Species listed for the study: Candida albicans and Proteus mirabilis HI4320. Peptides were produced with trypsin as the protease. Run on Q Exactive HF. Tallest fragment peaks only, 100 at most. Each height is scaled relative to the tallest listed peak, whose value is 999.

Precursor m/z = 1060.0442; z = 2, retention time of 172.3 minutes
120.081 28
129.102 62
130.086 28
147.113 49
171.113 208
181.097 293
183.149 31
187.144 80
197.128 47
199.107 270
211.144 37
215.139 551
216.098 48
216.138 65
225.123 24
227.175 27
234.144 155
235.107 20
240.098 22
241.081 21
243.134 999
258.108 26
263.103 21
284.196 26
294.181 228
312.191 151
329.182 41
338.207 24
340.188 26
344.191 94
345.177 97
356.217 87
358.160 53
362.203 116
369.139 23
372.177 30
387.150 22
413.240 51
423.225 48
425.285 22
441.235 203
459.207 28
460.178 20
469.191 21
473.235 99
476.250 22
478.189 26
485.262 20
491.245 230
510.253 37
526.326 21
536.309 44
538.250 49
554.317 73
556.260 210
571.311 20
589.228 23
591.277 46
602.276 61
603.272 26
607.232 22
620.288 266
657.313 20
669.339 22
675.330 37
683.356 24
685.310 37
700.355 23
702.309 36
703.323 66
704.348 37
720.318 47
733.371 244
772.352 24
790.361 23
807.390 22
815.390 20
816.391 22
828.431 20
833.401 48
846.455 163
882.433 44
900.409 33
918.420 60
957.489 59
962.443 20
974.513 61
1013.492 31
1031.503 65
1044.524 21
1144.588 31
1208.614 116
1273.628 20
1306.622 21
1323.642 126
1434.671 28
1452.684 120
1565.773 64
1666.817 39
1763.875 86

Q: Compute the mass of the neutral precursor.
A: Taking the proton mass 1.00728 off the m/z and then multiplying by 2 gives 2118.074 Da.

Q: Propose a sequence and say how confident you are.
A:
  LEIPTLEDFSQLLEEQSK, 99%

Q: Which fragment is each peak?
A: [(120.081, "imm(F)"), (129.102, "y1-H2O"), (130.086, "y1-NH3"), (147.113, "y1"), (171.113, "internal-PT-CO"), (181.097, "internal-PT-H2O"), (183.149, "internal-IP-CO"), (199.107, "internal-PT"), (211.144, "internal-IP"), (215.139, "a2"), (216.098, "internal-SQ"), (225.123, "b2-H2O"), (227.175, "internal-LL"), (234.144, "y2"), (235.107, "internal-FS"), (240.098, "internal-EQ-H2O"), (243.134, "b2"), (258.108, "internal-EQ"), (263.103, "internal-DF"), (294.181, "internal-IPT-H2O"), (312.191, "internal-IPT"), (329.182, "internal-SQL"), (338.207, "b3-H2O"), (340.188, "internal-EIP"), (344.191, "y3-H2O"), (345.177, "y3-NH3"), (356.217, "b3"), (358.160, "internal-LED"), (362.203, "y3"), (369.139, "internal-EEQ-H2O"), (372.177, "internal-LEE"), (387.150, "internal-EEQ"), (441.235, "internal-EIPT"), (459.207, "internal-TLED"), (473.235, "y4-H2O"), (476.250, "internal-FSQL"), (478.189, "internal-DFSQ"), (485.262, "internal-LLEE"), (491.245, "y4"), (526.326, "a5"), (536.309, "b5-H2O"), (554.317, "b5"), (556.260, "internal-PTLED"), (602.276, "y5-H2O"), (620.288, "y5"), (733.371, "y6"), (846.455, "y7"), (882.433, "y15(2+)"), (957.489, "y8-NH3"), (974.513, "y8"), (1044.524, "y9-NH3"), (1208.614, "y10"), (1273.628, "b11"), (1306.622, "y11-NH3"), (1323.642, "y11"), (1434.671, "y12-H2O"), (1452.684, "y12"), (1565.773, "y13"), (1666.817, "y14"), (1763.875, "y15")]

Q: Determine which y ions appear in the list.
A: y1, y2, y3, y4, y5, y6, y7, y8, y10, y11, y12, y13, y14 and y15.

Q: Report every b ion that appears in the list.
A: b2, b3, b5 and b11.